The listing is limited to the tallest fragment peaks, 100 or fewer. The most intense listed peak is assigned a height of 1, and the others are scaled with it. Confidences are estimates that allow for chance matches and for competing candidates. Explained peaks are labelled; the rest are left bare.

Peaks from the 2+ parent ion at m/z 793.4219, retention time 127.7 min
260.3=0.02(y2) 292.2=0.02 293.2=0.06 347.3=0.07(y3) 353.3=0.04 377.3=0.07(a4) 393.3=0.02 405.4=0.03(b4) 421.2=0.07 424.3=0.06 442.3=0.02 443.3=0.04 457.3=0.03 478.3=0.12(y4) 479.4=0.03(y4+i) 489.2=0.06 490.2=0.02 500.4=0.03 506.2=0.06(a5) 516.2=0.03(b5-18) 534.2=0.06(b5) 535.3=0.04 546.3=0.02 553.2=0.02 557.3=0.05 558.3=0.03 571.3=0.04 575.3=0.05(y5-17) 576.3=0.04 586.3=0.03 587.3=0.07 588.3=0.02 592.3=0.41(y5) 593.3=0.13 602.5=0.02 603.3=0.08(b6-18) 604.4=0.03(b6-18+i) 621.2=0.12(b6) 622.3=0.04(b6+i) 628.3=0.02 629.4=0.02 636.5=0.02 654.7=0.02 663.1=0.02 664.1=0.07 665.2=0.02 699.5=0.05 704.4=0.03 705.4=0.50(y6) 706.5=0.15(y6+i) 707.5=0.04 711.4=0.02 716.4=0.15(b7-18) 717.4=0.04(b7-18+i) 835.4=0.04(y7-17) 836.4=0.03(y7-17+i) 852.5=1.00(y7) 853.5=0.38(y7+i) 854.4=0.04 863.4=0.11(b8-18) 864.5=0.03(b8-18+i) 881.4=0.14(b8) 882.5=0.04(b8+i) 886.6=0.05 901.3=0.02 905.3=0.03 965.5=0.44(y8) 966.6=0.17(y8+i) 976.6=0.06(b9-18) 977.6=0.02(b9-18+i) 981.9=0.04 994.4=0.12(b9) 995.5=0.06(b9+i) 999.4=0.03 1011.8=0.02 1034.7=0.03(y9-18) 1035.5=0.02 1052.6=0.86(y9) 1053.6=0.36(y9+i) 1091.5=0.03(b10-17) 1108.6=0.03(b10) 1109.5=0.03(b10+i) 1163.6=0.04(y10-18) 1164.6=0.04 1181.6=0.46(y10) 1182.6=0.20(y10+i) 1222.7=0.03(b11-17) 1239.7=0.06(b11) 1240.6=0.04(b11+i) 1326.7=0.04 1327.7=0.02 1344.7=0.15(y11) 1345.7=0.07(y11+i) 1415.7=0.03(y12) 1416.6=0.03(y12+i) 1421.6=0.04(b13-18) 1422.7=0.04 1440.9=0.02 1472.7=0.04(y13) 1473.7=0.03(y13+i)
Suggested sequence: IGAYESLFLNMSLK (firm)
Monoisotopic mass: 1584.8222 Da
Mass error: +4.5 ppm
Protein: Pyridoxal phosphate-dependent aminotransferase (B9G79_07925, A0A1Z3N7P2)
Residues: 236-249

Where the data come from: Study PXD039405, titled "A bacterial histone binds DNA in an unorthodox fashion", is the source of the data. Sample details: organism: Bdellovibrio bacteriovorus; material: cells; extract: sucrose gradient top fraction (soluble cytosolic proteins); method: LTQ Orbitrap Velos, CID, 120 min stepped gradient. The protein sample was treated with trypsin for digestion. The data were collected using CID fragmentation. Fragments were measured at unit resolution, so match them within 0.5 m/z.